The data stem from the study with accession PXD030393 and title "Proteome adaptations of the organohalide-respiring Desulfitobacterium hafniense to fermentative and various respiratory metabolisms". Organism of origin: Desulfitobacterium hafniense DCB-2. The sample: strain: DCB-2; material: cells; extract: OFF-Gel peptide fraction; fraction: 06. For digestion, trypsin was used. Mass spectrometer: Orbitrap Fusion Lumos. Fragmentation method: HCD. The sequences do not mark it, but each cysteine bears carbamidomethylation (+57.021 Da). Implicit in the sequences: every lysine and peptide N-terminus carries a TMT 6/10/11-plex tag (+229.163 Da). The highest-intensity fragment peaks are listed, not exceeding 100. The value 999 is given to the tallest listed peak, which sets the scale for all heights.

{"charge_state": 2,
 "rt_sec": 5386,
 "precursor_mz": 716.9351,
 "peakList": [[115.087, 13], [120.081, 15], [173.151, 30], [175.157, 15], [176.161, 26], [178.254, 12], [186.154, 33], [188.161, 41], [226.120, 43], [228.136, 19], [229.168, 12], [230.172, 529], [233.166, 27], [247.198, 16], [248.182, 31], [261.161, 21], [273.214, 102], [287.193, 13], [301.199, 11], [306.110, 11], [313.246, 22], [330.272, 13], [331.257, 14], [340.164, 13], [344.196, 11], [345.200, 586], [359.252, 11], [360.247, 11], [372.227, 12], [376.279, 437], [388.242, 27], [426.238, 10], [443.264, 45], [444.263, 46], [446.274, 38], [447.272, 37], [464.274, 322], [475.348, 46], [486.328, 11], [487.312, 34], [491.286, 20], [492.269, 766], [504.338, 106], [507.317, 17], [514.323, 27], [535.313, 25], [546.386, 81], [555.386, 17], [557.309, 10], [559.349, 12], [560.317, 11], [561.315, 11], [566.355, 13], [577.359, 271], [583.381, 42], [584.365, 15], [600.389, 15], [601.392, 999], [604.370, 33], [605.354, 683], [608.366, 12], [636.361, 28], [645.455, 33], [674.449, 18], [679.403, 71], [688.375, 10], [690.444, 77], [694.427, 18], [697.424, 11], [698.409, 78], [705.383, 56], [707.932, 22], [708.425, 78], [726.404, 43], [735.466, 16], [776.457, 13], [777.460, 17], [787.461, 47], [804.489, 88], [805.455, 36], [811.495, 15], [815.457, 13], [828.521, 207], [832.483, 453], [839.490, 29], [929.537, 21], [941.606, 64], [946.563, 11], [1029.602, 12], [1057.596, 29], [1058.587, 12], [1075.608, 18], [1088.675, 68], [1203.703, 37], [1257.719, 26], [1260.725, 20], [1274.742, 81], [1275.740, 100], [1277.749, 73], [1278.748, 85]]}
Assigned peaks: 376.279 (y1), 504.338 (y2), 601.392 (y3), 828.521 (y5), 941.606 (y6), 1088.675 (y7), 345.200 (b1), 492.269 (b2), 605.354 (b3), 832.483 (b5), 929.537 (b6), 1057.596 (b7), 359.252 (y1-NH3), 486.328 (y2-H2O), 487.312 (y2-NH3), 583.381 (y3-H2O), 584.365 (y3-NH3), 697.424 (y4-H2O), 698.409 (y4-NH3), 811.495 (y5-NH3), 815.457 (b5-NH3), 464.274 (a2), 577.359 (a3), 804.489 (a5), 1029.602 (a7), 707.932 (parent-H2O^2), 708.425 (parent-NH3^2), 226.120 (internal PQ), 228.136 (internal LN), 233.166 (internal FI-CO), 261.161 (internal FI), 340.164 (internal NPQ), 120.081 (F immonium), 230.172 (cleaved tag)
Suggested sequence: DFILNPQK
Confidence: near certain
Competing matches: none close
Modified residues: only the fixed ones
Bond coverage: 6 of 7
Organism: Desulfitobacterium hafniense
Residues whose order the peaks leave open: L4-N5